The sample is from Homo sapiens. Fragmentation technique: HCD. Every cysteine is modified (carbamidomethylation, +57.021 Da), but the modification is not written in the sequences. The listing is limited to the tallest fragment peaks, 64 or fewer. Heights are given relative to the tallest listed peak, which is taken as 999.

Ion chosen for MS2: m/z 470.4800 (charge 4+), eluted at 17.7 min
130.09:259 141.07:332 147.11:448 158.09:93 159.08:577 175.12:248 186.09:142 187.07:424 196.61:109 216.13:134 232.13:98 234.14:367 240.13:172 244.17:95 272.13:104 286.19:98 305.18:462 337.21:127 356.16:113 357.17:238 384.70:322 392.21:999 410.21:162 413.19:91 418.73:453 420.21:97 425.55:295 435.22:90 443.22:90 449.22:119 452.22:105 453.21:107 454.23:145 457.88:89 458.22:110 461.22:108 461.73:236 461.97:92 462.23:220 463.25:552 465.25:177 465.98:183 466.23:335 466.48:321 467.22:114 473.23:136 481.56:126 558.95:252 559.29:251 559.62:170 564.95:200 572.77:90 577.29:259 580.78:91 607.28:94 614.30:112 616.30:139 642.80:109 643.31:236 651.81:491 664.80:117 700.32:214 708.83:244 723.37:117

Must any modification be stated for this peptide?
Yes, this peptide carries deamidation on N10.

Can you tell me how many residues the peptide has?
Residues: 18.

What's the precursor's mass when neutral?
1877.891 Da; that is (m/z − 1.00728) times 4.

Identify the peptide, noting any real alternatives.
GEEKDKETKN[+0.9840]AANASASK - 99%

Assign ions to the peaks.
y1 = 147.11; y2 = 234.14; y3 = 305.18; y4 = 392.21; y4^2+ = 196.61; y5 = 463.25; y5^2+ = 232.13; y6 = 577.29; y16^3+ = 564.95; b2 = 187.07; b10^2+ = 580.78; b11^2+ = 616.30; b12^2+ = 651.81; b13^2+ = 708.83; y1-NH3 = 130.09; y2-H2O = 216.13; y10-NH3^2+ = 473.23; b12-H2O^2+ = 642.80; b13-NH3^2+ = 700.32; a2 = 159.08; prec-H2O^4+ = 465.98; prec-NH3^4+ = 466.23; int(AN-CO) = 158.09; int(AN) = 186.09; prec-NH3^4+ M+1 = 466.48

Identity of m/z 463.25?
Assignment for m/z 463.25: y5, i.e. the last 5 residues (ASASK), charge 1+.

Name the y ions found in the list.
y1, y2, y3, y4, y5, y6 and y16.

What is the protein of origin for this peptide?
Microtubule-associated protein 1B (MAP1B, P46821), residues 2313 to 2330.

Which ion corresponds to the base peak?
m/z 392.21: y4, the last 4 residues (SASK), charge 1+.